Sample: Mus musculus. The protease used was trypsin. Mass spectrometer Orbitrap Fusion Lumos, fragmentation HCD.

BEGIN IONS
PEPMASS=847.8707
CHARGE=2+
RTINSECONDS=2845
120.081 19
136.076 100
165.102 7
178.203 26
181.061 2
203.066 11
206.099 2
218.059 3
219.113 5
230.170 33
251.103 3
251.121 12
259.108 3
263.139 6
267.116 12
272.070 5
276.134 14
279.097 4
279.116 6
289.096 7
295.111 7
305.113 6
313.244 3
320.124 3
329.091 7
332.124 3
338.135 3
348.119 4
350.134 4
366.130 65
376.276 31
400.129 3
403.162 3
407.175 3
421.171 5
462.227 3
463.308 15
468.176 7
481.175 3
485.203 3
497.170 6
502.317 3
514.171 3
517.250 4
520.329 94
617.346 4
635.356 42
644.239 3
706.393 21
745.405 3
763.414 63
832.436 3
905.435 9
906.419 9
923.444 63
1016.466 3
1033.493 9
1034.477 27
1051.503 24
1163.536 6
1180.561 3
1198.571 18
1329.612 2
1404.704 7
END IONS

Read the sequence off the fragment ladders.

With m/z 847.8707 and charge 2+, the precursor has a neutral mass of 1693.727 Da.

y series, reading in from the C-terminus, initial value water plus a proton (19.018):
y1 376.276: +357.258 = K(+229.16)
y2 463.308: +87.032 = S
y3 520.329: +57.021 = G
y4 635.356: +115.027 = D
y5 706.393: +71.037 = A
y6 763.414: +57.021 = G
y7 923.444: +160.030 = C(+57.02)
y8 1051.503: +128.059 = Q
y9 1198.571: +147.068 = F
y10 1329.612: +131.041 = M
Last y -> MH+ (whole peptide): 365.12 = residues not identified by this step

b series, read from the N-terminus, starting from a proton (1.007):
b2 203.066: +202.059 = a gap that may be A + M, or D + S (this step gives no order)
b3 366.130: +163.064 = Y
b4 497.170: +131.040 = M
b5 644.239: +147.069 = F

From these steps alone: (202.059 Da)YMFQC(cam)GADGSK(tmt).

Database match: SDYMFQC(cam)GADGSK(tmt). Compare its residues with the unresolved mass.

- SD: calculated 202.059, observed 202.059
Whole peptide: calculated 1693.728 Da, measured 1693.727.

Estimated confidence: high, 99%
Interpreted peaks: 376.276 is y1+, 463.308 is y2+, 520.329 is y3+, 635.356 is y4+, 706.393 is y5+, 763.414 is y6+, 923.444 is y7+, 462.227 is y7++, 1051.503 is y8+, 1198.571 is y9+, 1329.612 is y10+, 203.066 is b2+, 366.130 is b3+, 497.170 is b4+, 644.239 is b5+, 502.317 is y3-H2O+, 617.346 is y4-H2O+, 745.405 is y6-H2O+, 905.435 is y7-H2O+, 906.419 is y7-NH3+, 1033.493 is y8-H2O+, 1034.477 is y8-NH3+, 517.250 is y8-H2O++, 1180.561 is y9-H2O+, 348.119 is b3-H2O+, 338.135 is a3+, 218.059 is internal C(cam)G, 251.103 is internal DY-CO, 251.121 is internal MF-CO, 267.116 is internal YM-CO, 276.134 is internal FQ, 279.097 is internal DY, 279.116 is internal MF, 289.096 is internal QC(cam), 295.111 is internal YM, 407.175 is internal MFQ, 120.081 is immonium F, 136.076 is immonium Y, 230.170 is tag ion